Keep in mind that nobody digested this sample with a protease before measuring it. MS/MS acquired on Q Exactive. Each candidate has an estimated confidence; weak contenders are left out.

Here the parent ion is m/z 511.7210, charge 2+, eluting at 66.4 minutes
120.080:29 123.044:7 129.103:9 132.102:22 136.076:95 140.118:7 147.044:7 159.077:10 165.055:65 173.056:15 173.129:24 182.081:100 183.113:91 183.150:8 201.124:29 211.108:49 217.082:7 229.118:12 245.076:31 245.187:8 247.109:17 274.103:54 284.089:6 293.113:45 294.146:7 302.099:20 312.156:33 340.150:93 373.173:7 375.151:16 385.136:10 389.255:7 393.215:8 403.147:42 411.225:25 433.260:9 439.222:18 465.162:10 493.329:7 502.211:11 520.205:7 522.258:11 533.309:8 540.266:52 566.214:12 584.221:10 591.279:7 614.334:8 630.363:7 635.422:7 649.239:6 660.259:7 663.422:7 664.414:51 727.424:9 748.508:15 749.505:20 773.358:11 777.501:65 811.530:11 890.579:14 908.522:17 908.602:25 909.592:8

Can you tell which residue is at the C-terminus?
Tyrosine, i.e. Y.

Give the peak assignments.
y1 182.081
Y immonium 136.076
b3 340.150
a2 183.113
int TGD 274.103
b5 540.266
b2 211.108
y2-H2O 293.113
int TGDE 403.147
a3 312.156
int DE 245.076
int VT 201.124
a4 411.225
int VT-CO 173.129
int GDE 302.099
b4 439.222
int GD 173.056
y5-H2O 566.214
int VE 229.118
b5-H2O 522.258
y4-H2O 465.162
int TG 159.077
y5 584.221
int VTGD 373.173
int DE-CO 217.082
int GDE-H2O 284.089

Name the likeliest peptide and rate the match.
[-17.0265]-QVEVTGDEY
Confidence in the match: firm, 99%

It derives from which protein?
Large ribosomal subunit protein uL18 (RPL5, P46777), residues 122 to 130.

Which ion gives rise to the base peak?
For m/z 182.081, the assignment is y1: the last residue (Y), charge 1+.